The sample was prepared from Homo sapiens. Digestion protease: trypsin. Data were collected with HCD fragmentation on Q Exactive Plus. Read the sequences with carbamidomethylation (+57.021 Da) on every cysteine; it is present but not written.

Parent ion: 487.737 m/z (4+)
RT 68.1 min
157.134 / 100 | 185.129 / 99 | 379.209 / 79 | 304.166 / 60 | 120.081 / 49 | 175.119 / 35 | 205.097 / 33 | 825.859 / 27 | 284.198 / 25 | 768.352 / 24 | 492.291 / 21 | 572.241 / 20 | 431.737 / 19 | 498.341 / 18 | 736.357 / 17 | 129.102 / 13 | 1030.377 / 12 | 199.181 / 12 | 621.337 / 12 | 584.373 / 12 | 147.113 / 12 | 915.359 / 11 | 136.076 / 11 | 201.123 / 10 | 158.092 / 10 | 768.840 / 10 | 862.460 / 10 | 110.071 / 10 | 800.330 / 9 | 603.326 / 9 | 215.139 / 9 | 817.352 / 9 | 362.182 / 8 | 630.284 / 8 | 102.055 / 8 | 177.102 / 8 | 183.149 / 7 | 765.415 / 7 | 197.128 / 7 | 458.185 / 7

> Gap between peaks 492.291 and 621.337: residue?
The interval measures 129.046 and matches glutamate (E), residue mass 129.043.

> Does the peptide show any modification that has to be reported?
Modifications to report: none.

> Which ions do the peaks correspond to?
157.134	a2
185.129	b2
379.209	y3
120.081	imm F
175.119	y1
205.097	internal-GF
825.859	y13²⁺
768.352	y12²⁺
492.291	y4
736.357	y6
621.337	y5
158.092	y1-NH3
110.071	imm H
603.326	y5-H2O
817.352	y13-NH3²⁺
362.182	y3-NH3
630.284	y10²⁺
102.055	imm E
177.102	internal-GF-CO

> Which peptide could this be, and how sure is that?
1. ALLDFERHDDDELGFR | high